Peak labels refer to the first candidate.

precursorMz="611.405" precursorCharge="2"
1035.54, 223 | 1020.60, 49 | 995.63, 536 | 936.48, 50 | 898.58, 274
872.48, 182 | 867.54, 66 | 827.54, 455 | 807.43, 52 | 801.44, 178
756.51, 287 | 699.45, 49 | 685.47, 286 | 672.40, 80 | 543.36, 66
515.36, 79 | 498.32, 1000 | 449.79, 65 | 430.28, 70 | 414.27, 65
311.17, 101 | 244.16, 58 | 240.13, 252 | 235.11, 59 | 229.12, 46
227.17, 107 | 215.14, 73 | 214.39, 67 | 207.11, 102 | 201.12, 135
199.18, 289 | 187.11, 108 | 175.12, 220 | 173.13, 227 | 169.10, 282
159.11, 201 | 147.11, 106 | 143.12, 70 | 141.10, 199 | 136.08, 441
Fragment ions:
147.11: y1
515.36: y4
685.47: y6
756.51: y7
827.54: y8
414.27: y8 2+
898.58: y9
449.79: y9 2+
995.63: y10
498.32: y10 2+
227.17: b2
199.18: a2
141.10: int. PA-CO
169.10: int. PA
240.13: int. PAA
311.17: int. PAAA
Best match: LLPAAAGLLVRK
Assignment confidence: 0.99
Mods: none
Calculated monoisotopic mass: 1220.7969 Da
Intensity explained: 60%
Bonds covered: 7 of 11
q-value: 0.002

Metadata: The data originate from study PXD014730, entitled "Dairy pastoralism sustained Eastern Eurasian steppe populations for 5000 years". Recorded for this sample: organism: Homo sapiens (ancient); material: dental calculus; extract: demineralized, SP3 protein extraction. Cleaved with trypsin. Acquisition was done on Q Exactive.